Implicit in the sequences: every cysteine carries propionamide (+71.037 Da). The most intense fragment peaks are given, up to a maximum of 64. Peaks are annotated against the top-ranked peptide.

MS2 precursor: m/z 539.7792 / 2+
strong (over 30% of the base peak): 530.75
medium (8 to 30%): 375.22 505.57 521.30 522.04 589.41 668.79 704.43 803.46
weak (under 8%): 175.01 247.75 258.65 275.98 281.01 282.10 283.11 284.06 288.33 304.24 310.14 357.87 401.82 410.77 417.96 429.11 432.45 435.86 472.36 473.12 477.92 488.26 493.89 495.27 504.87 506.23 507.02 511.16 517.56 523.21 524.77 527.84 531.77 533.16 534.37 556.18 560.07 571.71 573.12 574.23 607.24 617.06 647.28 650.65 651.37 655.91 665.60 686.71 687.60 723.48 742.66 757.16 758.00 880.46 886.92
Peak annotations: y2 304.24, y3 or b3 375.22, y4 488.26, p-H2O 2+ 530.75, b5-NH3 574.23, y5 589.41, y6 or b6 704.43, y7 803.46
ID: QFVDTLAER
Match confidence: very strong, 99%
Modified residues: none
Formula: C47H75N13O16
Calculated mass: 1077.5455 Da
Error: -1.5 ppm
Bonds covered: 4 of 8
Protein: Response regulator (Defa_17200, A0ABQ0E978)
Position in protein: 16-24
Precursor neutral mass: 1077.544 Da
Order not shown by the fragments: Q1-F2, V3-D4, L6-A7, E8-R9

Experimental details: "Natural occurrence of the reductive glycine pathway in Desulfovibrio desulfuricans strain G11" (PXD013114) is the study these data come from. The biological material was derived from Desulfovibrio falkowii. Conditions of this sample: strain: G11 (DSM 7057); material: cells; medium: heterotrophic (acetate/H2/CO2/sulphate); time: late exponential phase. Digest: trypsin. Fragmentation by CID; spectra measured on LTQ Orbitrap. Fragments were measured at unit resolution, so match them within 0.5 m/z.